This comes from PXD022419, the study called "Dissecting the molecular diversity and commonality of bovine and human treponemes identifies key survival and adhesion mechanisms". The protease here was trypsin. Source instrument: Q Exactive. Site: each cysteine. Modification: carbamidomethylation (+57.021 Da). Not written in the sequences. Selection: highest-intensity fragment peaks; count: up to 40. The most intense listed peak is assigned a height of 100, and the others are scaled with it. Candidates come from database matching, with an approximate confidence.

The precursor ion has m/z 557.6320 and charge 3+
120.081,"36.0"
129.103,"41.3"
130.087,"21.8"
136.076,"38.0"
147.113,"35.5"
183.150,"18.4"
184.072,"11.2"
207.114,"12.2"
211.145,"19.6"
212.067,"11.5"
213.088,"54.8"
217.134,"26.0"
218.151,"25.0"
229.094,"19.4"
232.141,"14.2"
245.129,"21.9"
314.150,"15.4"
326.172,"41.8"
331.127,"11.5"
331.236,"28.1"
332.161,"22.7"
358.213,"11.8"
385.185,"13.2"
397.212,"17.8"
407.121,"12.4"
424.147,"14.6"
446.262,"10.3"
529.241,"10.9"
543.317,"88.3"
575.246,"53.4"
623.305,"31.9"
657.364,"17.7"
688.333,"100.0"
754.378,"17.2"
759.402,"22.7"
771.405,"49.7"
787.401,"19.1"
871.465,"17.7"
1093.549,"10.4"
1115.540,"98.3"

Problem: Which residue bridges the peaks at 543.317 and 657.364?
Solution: The spacing comes out at 114.047. That corresponds to asparagine (N), residue mass 114.043.

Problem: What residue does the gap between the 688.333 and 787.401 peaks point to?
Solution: Spacing 99.068 -> valine (V), residue mass 99.068.

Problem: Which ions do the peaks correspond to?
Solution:
| m/z | ion |
|---|---|
| 147.113 | y1 |
| 218.151 | y2 |
| 331.236 | y3 |
| 446.262 | y4 |
| 543.317 | y5 |
| 657.364 | y6 |
| 771.405 | y7 |
| 211.145 | b2 |
| 358.213 | b3 |
| 688.333 | b7 |
| 787.401 | b8 |
| 129.103 | y1-H2O |
| 130.087 | y1-NH3 |
| 754.378 | y7-NH3 |
| 183.150 | a2 |
| 759.402 | a8 |
| 213.088 | internal-PD |
| 217.134 | internal-PF-CO |
| 229.094 | internal-NN |
| 245.129 | internal-PF |
| 314.150 | internal-PFS-H2O |
| 326.172 | internal-PDL |
| 331.127 | internal-SAGD |
| 332.161 | internal-PFS |
| 397.212 | internal-PDLA |
| 575.246 | internal-PFSAGD |
| 120.081 | imm F |

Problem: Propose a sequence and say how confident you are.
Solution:
1) LPFSAGDVINNPDLAK | firm, 99%

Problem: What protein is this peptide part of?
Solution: Glutathione hydrolase proenzyme (ggt, A0A0B7GPJ9, Treponema phagedenis), residues 232 to 247.

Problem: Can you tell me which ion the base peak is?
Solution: The ion b7 gives the peak at m/z 688.333; it corresponds to the first 7 residues (LPFSAGD), charge 1+.